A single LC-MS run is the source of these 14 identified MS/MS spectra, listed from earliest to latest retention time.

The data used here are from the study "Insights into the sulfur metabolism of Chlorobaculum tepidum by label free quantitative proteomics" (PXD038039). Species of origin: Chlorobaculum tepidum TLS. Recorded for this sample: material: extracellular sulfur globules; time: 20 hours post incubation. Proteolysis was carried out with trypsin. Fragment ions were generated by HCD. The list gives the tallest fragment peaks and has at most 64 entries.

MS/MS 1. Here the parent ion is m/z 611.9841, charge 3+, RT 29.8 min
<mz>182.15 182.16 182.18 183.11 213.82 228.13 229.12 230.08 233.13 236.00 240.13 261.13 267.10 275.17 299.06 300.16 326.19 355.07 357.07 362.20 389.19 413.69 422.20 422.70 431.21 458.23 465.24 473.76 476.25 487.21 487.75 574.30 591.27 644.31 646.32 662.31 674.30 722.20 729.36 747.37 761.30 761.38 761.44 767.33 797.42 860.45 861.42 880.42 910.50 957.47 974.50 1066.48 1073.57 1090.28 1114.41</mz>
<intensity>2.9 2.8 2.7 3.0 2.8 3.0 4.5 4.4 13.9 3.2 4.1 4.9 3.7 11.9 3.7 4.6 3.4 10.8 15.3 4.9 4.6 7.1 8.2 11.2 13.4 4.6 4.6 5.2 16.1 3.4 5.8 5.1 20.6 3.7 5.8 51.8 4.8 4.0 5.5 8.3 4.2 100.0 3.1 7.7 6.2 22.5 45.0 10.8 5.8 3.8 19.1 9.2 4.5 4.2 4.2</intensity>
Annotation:
y3 +GAK: 275.17
y4 +S: 362.20
y5 +N: 476.25
y6 +D: 591.27
y7 +A: 662.31
y8 +V: 761.38
y9 +V: 860.45
b2 +M[+15.9949]I: 261.13
b3 +Q: 389.19
b5 +KE: 646.32
b6 +T: 747.37
b7 +N: 861.42
b7^2+: 431.21
b8 +L: 974.50
b8^2+: 487.75
b9 +V: 1073.57
y7-18: 644.31
b6-18: 729.36
b7-64: 797.42
b7-18^2+: 422.20
b7-17^2+: 422.70
b8-64: 910.50
b8-17: 957.47
a2: 233.13
internal NL: 228.13
internal DN: 230.08
What it could be:
- M[+15.9949]IQKETNLVVADNSGAK, 0.99
Precursor error: +0.1 ppm
Cleavages seen: 12 of 16
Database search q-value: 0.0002
Organism: Chlorobaculum tepidum

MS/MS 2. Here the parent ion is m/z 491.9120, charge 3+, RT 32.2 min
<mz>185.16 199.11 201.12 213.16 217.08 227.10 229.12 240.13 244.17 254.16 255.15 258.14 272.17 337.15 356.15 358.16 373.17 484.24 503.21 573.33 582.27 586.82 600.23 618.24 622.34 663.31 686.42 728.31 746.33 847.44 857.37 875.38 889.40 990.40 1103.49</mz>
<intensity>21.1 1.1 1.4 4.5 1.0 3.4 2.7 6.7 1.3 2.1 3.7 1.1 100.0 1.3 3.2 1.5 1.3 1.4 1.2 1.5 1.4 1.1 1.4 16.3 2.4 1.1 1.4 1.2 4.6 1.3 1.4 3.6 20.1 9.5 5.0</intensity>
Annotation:
y2 +PR: 272.17
y5 +EFD: 663.31
y7 +PE: 889.40
b2 +VL: 213.16
y2-18: 254.16
y2-17: 255.15
a2: 185.16
internal PE-28: 199.11
internal LD-28: 201.12
internal PE: 227.10
internal LD: 229.12
internal EK-18: 240.13
internal EK: 258.14
internal PEE: 356.15
internal LDE: 358.16
internal DEK: 373.17
internal EKPE: 484.24
internal PEEF: 503.21
internal PEEFD: 618.24
What it could be:
- VLDEKPEEFDPR, 0.90
Precursor error: -0.4 ppm
Cleavages seen: 4 of 11
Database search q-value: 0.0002
Organism: Chlorobaculum tepidum

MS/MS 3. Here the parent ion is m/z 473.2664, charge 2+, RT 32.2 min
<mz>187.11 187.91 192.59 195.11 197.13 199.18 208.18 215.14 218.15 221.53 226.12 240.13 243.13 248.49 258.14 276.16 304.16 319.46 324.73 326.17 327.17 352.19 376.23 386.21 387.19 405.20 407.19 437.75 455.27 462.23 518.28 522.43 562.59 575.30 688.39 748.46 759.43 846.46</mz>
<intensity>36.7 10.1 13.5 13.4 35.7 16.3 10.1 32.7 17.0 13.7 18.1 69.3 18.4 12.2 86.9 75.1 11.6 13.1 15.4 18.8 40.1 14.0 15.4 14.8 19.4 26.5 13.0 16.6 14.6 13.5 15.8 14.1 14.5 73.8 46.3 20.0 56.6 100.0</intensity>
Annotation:
y2 +EK: 276.16
y3 +E: 405.20
y4 +I: 518.28
y5 +G: 575.30
y6 +L: 688.39
y7 +A: 759.43
y8 +S: 846.46
b2 +VS: 187.11
b3 +A: 258.14
y3-18: 387.19
b3-18: 240.13
internal IE-28: 215.14
internal IE: 243.13
What it could be:
- VSALGIEEK, 0.99
Precursor error: +0.4 ppm
Cleavages seen: 7 of 8
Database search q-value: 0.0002
Organism: Chlorobaculum tepidum

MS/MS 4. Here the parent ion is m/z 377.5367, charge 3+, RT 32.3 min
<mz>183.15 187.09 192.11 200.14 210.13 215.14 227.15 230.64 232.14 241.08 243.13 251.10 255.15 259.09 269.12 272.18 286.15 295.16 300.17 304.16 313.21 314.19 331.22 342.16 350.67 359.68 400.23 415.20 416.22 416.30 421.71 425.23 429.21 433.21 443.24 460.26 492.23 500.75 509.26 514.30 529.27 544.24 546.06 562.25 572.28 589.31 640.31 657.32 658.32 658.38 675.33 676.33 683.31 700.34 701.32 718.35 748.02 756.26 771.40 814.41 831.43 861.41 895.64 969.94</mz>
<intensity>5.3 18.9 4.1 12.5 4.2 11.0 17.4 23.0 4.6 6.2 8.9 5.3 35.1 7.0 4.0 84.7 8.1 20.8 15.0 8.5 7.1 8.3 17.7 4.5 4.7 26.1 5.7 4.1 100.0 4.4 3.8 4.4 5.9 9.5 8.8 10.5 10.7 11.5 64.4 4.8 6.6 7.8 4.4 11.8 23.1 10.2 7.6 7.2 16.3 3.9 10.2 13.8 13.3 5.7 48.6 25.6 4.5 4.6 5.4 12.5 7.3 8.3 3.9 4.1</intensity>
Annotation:
y2 +RR: 331.22
y3 +E: 460.26
y3^2+: 230.64
y4 +E: 589.31
y4^2+: 295.16
y5 +E: 718.35
y5^2+: 359.68
y6 +I: 831.43
y6^2+: 416.22
y7^2+ +W: 509.26
b2 +IW: 300.17
y2-18: 313.21
y2-17: 314.19
y3-17: 443.24
y4-17: 572.28
y4-18^2+: 286.15
y5-18: 700.34
y5-17: 701.32
y5-18^2+: 350.67
y6-17: 814.41
y7-17^2+: 500.75
a2: 272.18
internal IE-28: 215.14
internal EE-18: 241.08
internal IE: 243.13
internal EE: 259.09
internal WIE: 429.21
internal EEER: 544.24
What it could be:
- IWIEEERR, 0.99
Precursor error: +0.2 ppm
Cleavages seen: 6 of 7
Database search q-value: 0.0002
Organism: Chlorobaculum tepidum

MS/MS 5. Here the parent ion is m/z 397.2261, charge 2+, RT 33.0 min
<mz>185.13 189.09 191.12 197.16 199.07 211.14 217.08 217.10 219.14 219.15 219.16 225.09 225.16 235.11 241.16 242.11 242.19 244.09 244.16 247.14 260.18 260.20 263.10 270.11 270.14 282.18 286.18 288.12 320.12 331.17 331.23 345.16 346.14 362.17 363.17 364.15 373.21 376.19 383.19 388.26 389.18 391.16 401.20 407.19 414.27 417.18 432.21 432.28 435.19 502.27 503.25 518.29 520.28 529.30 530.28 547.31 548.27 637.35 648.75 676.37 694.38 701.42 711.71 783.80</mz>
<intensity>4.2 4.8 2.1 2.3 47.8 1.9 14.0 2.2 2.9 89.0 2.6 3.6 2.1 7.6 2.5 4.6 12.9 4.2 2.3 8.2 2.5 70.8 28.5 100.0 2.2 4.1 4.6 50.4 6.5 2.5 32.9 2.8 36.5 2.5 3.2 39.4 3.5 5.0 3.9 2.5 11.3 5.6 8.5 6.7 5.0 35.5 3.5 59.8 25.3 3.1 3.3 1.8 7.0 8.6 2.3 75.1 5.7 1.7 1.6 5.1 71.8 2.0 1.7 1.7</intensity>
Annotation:
y2 +LK: 260.20
y3 +A: 331.23
y4 +T: 432.28
y5 +D: 547.31
y6 +F: 694.38
b2 +VF: 247.14
b3 +D: 362.17
y2-18: 242.19
y4-18: 414.27
y5-18: 529.30
y5-17: 530.28
y6-18: 676.37
a2: 219.15
internal AL: 185.13
internal DT-28: 189.09
internal DT-18: 199.07
internal DT: 217.08
internal FD-28: 235.11
internal FD: 263.10
internal DTA-18: 270.11
internal TAL: 286.18
internal DTA: 288.12
internal FDT-18: 346.14
internal FDT: 364.15
internal DTAL: 401.20
internal FDTA: 435.19
What it could be:
- VFDTALK, 0.99
Precursor error: -0.6 ppm
Cleavages seen: 5 of 6
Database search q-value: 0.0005
Organism: Chlorobaculum tepidum

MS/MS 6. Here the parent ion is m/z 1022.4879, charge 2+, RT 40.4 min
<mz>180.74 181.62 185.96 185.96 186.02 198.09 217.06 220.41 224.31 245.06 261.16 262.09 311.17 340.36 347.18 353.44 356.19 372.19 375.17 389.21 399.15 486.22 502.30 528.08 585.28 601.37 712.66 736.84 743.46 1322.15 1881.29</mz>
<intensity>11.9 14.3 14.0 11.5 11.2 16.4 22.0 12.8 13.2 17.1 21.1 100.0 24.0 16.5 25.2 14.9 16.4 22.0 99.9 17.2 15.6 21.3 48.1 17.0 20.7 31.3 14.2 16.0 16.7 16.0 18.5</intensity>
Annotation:
y2 +NK: 261.16
y3 +Q: 389.21
y4 +L: 502.30
y5 +V: 601.37
b2 +M[+15.9949]N: 262.09
b3 +I: 375.17
y3-17: 372.19
b2-64: 198.09
b2-17: 245.06
b3-64: 311.17
a3: 347.18
internal LQN: 356.19
What it could be:
- M[+15.9949]NIYYEQDADLAVLQNK, 0.90
Precursor error: -0.3 ppm
Cleavages seen: 6 of 16
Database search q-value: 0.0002
Organism: Chlorobaculum tepidum

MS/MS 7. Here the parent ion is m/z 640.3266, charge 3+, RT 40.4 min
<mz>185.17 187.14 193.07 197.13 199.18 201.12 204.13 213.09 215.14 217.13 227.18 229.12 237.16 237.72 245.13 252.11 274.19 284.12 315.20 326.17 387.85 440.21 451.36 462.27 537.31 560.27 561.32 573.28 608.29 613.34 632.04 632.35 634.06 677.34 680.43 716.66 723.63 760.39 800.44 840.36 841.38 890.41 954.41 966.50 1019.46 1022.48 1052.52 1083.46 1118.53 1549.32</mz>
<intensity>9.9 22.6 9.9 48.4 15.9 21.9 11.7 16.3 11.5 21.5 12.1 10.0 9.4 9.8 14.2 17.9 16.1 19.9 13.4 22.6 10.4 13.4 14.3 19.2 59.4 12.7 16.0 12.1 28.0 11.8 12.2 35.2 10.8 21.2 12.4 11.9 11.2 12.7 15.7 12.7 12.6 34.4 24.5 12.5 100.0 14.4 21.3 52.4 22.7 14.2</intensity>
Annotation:
y2 +GK: 204.13
y10: 1022.48
y11^2+ +P: 560.27
b2 +NH: 252.11
b5 +PLV: 561.32
b6 +A: 632.35
b8 +PA: 800.44
What it could be:
- NHPLVAPAPDAADLEGFGK, 0.90
Precursor error: -0.3 ppm
Cleavages seen: 6 of 18
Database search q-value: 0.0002
Organism: Chlorobaculum tepidum

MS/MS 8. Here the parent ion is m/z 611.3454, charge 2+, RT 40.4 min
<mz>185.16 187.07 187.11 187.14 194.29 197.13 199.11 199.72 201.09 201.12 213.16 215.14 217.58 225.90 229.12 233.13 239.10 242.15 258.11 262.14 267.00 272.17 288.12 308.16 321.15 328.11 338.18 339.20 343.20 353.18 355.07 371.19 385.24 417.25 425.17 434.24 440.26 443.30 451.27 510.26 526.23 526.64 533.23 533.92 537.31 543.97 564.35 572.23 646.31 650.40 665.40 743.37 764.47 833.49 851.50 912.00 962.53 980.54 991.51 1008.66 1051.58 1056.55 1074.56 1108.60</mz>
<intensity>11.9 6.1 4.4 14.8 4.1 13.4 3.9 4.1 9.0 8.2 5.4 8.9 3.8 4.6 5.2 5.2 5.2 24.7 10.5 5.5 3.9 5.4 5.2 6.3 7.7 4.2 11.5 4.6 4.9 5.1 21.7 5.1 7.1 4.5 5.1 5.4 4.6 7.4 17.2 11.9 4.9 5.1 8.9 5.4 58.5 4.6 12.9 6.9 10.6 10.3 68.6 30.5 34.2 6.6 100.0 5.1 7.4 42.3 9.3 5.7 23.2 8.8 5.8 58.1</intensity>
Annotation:
y2 +YR: 338.18
y3 +L: 451.27
y4 +I: 564.35
y5 +T: 665.40
y6 +V: 764.47
y7 +S: 851.50
y8 +E: 980.54
y9 +A: 1051.58
y10 +G: 1108.60
b3 +LGA: 242.15
b4 +E: 371.19
y2-17: 321.15
y3-17: 434.24
y7-18: 833.49
y7-18^2+: 417.25
y8-18: 962.53
b4-18: 353.18
a4: 343.20
internal SV: 187.11
internal TI-28: 187.14
internal TI-18: 197.13
internal AE: 201.09
internal VT: 201.12
internal TI: 215.14
internal GAE: 258.11
internal AES: 288.12
What it could be:
- LGAESVTILYR, 0.99
Precursor error: -0.2 ppm
Cleavages seen: 9 of 10
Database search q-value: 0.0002
Organism: Chlorobaculum tepidum

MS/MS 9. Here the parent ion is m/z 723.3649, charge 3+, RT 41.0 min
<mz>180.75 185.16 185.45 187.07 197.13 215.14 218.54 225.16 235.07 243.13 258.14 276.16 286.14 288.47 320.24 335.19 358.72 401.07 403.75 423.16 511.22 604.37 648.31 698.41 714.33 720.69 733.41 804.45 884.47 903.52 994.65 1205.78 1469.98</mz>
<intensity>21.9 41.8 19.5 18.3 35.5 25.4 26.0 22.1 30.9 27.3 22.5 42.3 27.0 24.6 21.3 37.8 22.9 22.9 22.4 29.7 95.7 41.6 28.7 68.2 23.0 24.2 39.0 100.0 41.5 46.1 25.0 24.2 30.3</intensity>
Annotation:
y3 +TSK: 335.19
y6 +GVL: 604.37
y7 +E: 733.41
y8 +A: 804.45
y9 +V: 903.52
b6: 698.41
b8 +GE: 884.47
b2-17: 225.16
internal EGV: 286.14
What it could be:
- KLDEVIGEM[+15.9949]SM[+15.9949]VAEGVLTSK, 0.90
Precursor error: -1.1 ppm
Cleavages seen: 7 of 19
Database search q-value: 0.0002
Organism: Chlorobaculum tepidum

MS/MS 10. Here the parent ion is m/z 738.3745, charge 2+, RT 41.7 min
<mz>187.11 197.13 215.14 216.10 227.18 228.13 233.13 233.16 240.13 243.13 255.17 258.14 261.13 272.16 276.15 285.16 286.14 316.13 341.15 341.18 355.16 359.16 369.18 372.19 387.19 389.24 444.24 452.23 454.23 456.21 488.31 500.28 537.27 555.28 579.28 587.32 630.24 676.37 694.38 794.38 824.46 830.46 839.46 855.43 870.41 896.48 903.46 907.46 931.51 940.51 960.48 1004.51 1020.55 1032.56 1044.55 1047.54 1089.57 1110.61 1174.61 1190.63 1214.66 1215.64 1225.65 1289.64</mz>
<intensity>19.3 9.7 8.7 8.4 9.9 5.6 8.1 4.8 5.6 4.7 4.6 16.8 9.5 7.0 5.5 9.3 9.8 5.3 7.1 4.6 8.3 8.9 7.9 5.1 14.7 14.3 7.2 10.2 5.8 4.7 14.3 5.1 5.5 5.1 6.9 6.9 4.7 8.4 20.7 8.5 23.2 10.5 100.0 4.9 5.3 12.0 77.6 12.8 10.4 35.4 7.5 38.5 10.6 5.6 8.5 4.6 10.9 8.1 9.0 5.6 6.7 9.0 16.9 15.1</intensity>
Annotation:
y7: 903.46
y7^2+: 452.23
y8 +T: 1004.51
y10 +GL: 1174.61
y11 +D: 1289.64
b2 +SV: 187.11
b4 +DG: 359.16
y4-64: 500.28
y7-64: 839.46
y8-64: 940.51
y10-64: 1110.61
y11-64: 1225.65
b4-18: 341.15
b5-18: 454.23
b6-18: 555.28
internal GLT: 272.16
internal DGL: 286.14
internal DGLT: 387.19
What it could be:
- SVDGLTPIEM[+15.9949]LER, 0.90
Precursor error: +0.5 ppm
Cleavages seen: 5 of 12
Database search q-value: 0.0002
Organism: Chlorobaculum tepidum

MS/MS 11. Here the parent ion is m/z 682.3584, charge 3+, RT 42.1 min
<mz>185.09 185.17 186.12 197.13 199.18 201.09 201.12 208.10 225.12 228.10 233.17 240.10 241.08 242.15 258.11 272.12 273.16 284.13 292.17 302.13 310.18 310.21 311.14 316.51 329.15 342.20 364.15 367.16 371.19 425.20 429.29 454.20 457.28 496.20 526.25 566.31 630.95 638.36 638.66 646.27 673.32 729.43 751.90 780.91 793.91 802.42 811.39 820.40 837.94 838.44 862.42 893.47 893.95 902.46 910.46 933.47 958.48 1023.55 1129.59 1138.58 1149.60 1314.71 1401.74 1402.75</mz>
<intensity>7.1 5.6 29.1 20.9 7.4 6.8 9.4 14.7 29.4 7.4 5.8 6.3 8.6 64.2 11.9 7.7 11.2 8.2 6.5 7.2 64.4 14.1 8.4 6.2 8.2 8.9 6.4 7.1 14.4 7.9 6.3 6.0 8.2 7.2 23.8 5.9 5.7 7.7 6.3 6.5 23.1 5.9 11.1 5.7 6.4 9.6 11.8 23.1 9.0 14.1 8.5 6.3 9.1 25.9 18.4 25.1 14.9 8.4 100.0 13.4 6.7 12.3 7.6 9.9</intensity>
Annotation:
y2 +YK: 310.18
y3 +D: 425.20
y4 +T: 526.25
y5 +F: 673.32
y7 +LF: 933.47
y9 +PV: 1129.59
y11 +GK: 1314.71
y12 +S: 1401.74
y13^2+ +T: 751.90
y14^2+ +T: 802.42
y15^2+ +A: 837.94
y16^2+ +E: 902.46
b2 +LQ: 242.15
b3 +E: 371.19
y2-18: 292.17
y14-17^2+: 793.91
y16-18^2+: 893.47
y16-17^2+: 893.95
b2-17: 225.12
internal GK: 186.12
internal PV: 197.13
internal EA: 201.09
internal QE-18: 240.10
internal QE: 258.11
internal SGK: 273.16
internal EAT-18: 284.13
internal EAT: 302.13
internal PVL: 310.21
internal QEA-18: 311.14
internal QEA: 329.15
internal FTD: 364.15
internal PVLF: 457.28
y15^2+ M+1: 838.44
y12 M+1: 1402.75
What it could be:
- LQEATTSGKPVLFFTDYK, 0.99
Precursor error: +0.8 ppm
Cleavages seen: 12 of 17
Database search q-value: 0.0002
Organism: Chlorobaculum tepidum

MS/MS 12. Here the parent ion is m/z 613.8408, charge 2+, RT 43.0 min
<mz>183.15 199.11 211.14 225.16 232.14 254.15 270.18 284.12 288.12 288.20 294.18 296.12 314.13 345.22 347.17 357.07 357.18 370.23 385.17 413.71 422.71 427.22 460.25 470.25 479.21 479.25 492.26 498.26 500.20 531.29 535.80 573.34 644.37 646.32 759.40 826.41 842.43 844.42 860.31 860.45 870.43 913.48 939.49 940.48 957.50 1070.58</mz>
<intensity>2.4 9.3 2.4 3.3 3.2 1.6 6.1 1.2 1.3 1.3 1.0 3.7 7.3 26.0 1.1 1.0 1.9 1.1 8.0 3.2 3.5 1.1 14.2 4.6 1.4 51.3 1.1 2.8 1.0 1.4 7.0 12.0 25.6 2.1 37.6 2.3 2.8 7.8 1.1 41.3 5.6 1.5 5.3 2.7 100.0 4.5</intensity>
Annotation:
y2 +RL: 288.20
y3 +G: 345.22
y4 +D: 460.25
y5 +I: 573.34
y6 +A: 644.37
y7 +D: 759.40
y8 +T: 860.45
y9 +P: 957.50
y9^2+: 479.25
y10 +L: 1070.58
y10^2+: 535.80
b3 +GVL: 270.18
y8-18: 842.43
y9-17: 940.48
y9-18^2+: 470.25
internal LP-28: 183.15
internal PT: 199.11
internal LP: 211.14
internal TDA: 288.12
internal PTD-18: 296.12
internal PTD: 314.13
internal AIDG: 357.18
internal PTDA: 385.17
internal LPTD: 427.22
internal PTDAI: 498.26
What it could be:
- GVLPTDAIDGRL, 0.99
Precursor error: +0.3 ppm
Cleavages seen: 9 of 11
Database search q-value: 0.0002
Organism: Chlorobaculum tepidum

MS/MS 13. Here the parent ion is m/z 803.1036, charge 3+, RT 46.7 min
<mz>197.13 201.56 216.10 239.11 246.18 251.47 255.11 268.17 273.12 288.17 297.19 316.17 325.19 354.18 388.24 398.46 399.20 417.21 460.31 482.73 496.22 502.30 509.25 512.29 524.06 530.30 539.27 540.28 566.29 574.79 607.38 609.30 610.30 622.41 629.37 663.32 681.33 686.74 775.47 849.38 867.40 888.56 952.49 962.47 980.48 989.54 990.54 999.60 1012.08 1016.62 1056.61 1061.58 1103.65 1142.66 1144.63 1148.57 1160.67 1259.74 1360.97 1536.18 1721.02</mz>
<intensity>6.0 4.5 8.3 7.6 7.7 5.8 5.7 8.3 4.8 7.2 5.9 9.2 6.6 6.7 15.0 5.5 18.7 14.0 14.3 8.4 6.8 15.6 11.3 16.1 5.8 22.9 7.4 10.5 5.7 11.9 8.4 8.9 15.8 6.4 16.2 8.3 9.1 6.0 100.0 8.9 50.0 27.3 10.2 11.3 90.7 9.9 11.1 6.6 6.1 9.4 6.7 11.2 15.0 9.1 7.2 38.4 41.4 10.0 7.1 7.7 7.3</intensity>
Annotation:
y2 +VK: 246.18
y4 +TL: 460.31
y5 +F: 607.38
y7 +PA: 775.47
y7^2+: 388.24
y8 +L: 888.56
y9 +Q: 1016.62
y10 +S: 1103.65
y11 +G: 1160.67
y12 +V: 1259.74
b5: 509.25
b6 +T: 610.30
b7 +A: 681.33
b9 +GE: 867.40
b10 +L: 980.48
b11^2+ +P: 539.27
b12 +A: 1148.57
b12^2+: 574.79
y9-17: 999.60
y11-18: 1142.66
b4-18: 354.18
b7-18: 663.32
b9-18: 849.38
b10-18: 962.47
a10: 952.49
internal SQ: 216.10
internal HT: 239.11
internal GSQ-18: 255.11
internal PAV: 268.17
internal GSQ: 273.12
internal PAF: 316.17
internal PAVG: 325.19
internal PAFT: 417.21
internal PAFTL: 530.30
internal PAVGSQ: 540.28
internal PAFTLV: 629.37
What it could be:
- GNSIHTAGELPAVGSQLPAFTLVK, 0.99
Precursor error: -0.7 ppm
Cleavages seen: 15 of 23
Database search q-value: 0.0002
Organism: Chlorobaculum tepidum

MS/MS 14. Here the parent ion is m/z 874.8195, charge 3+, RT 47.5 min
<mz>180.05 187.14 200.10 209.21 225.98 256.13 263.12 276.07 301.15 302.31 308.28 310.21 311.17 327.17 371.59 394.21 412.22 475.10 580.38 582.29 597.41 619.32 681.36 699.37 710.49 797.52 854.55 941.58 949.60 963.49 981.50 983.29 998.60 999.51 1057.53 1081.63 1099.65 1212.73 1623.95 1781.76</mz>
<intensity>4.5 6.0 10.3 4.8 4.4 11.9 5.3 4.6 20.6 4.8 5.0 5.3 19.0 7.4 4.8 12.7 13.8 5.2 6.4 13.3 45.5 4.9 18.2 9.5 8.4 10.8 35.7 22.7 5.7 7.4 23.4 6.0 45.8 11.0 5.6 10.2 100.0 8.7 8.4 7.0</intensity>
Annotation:
y5: 597.41
y6 +I: 710.49
y7 +S: 797.52
y8 +G: 854.55
y9 +S: 941.58
y10 +G: 998.60
y11 +T: 1099.65
y12 +I: 1212.73
y16: 1623.95
b3 +GAA: 200.10
b4 +T: 301.15
b12: 999.51
y5-17: 580.38
y11-18: 1081.63
b12-18: 981.50
internal PLV: 310.21
internal PVN: 311.17
internal TPAG: 327.17
internal PVNT: 412.22
What it could be:
- GAATPAGTTATVPVNTITGSGSIPLVLR, 0.90
Precursor error: -0.8 ppm
Cleavages seen: 11 of 27
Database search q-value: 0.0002
Organism: Chlorobaculum tepidum